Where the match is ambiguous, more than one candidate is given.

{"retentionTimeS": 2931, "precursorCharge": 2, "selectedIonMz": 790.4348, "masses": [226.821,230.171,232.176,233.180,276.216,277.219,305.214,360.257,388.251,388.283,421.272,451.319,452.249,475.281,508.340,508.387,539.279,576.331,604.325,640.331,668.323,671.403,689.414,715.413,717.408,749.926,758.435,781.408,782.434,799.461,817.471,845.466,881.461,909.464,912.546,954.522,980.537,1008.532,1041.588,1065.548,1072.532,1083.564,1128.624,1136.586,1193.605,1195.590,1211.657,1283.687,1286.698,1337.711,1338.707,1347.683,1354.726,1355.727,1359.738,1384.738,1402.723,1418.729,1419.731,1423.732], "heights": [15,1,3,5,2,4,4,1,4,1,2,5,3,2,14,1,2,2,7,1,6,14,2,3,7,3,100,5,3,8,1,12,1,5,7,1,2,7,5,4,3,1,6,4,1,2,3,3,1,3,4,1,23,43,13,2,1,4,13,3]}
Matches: {"(tmtpro)-M(ox)SELQYGK(tmtpro)": "99%"}
Mods: a TMTpro tag on the N-terminus, oxidation on M1 and a TMTpro tag on K8 | Elemental formula: C57[13C]14H116N12[15N]4O21S | Calculated monoisotopic mass: 1578.8573 Da | Mass error: -1.4 ppm | Explained intensity: 56% | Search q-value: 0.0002 | Observed mass: 1578.855 Da
Fragment annotation: 451.32 y1 +K(tmtpro), 508.34 y2 +G, 671.40 y3 +Y, 799.46 y4 +Q, 912.55 y5 +L, 1041.59 y6 +E, 1128.62 y7 +S, 452.25 b1 +(tmtpro)-M(ox), 539.28 b2 +S, 668.32 b3 +E, 781.41 b4 +L, 909.46 b5 +Q, 1072.53 b6 +Y, 782.43 y4-NH3, 475.28 b2-CH4SO, 604.33 b3-CH4SO, 717.41 b4-CH4SO, 845.47 b5-CH4SO, 1008.53 b6-CH4SO, 1065.55 b7-CH4SO, 640.33 a3, 758.44 p-CH4SO^2+, 305.21 cleaved tag

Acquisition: Digestion: trypsin. The spectra were recorded on Orbitrap Fusion Lumos.